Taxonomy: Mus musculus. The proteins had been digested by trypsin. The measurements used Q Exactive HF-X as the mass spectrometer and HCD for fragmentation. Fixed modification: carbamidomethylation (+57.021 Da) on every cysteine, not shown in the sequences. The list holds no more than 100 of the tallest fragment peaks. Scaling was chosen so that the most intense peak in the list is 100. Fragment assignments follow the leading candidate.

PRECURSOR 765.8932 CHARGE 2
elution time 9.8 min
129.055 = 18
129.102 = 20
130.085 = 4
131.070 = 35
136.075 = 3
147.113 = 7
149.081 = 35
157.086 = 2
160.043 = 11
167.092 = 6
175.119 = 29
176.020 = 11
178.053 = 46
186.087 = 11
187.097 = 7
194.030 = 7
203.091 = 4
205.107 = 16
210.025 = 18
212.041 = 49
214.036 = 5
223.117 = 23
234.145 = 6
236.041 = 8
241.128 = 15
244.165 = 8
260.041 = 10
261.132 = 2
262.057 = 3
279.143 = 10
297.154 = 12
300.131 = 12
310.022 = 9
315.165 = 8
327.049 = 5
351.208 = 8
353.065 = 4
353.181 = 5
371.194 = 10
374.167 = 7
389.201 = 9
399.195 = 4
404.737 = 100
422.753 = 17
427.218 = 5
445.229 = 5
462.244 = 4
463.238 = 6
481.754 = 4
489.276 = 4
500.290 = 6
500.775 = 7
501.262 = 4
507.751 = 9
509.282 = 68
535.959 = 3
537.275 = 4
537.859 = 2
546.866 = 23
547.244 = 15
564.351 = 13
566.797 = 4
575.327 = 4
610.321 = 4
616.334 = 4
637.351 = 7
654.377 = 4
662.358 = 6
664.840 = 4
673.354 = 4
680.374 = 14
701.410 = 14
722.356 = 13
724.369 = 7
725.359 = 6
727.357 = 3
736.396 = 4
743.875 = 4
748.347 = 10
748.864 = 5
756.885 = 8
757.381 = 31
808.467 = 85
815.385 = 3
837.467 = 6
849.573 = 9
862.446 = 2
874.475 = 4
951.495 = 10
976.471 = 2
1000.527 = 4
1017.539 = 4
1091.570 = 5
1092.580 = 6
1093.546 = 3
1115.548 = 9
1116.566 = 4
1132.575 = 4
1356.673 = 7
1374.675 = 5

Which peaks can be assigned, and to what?
y1+ +R at 175.119, y5+ at 654.377, y8+ +YTV at 1017.539, y8++ at 509.282, y9+ +D at 1132.575, y9++ at 566.797, y10++ +V at 616.334, y11++ +N at 673.354, b2+ +AN at 186.087, b3+ +N at 300.131, b4+ +V at 399.195, b12+ at 1356.673, y4-NH3+ at 500.290, y5-NH3+ at 637.351, y7-NH3+ at 837.467, y8-NH3+ at 1000.527, y8-NH3++ at 500.775, y9-NH3+ at 1115.548, y11-NH3++ at 664.840, precursor-H2O++ at 756.885, precursor-NH3++ at 757.381, immonium Y at 136.075

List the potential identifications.
ANNVDYTVHSVRR
Certainty: very high, 99%

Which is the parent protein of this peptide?
Tripeptidyl-peptidase 2 (Tpp2, Q64514), residues 468 to 480.

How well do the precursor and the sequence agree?
The deviation from the calculated m/z of 765.8922 is +1.3 ppm.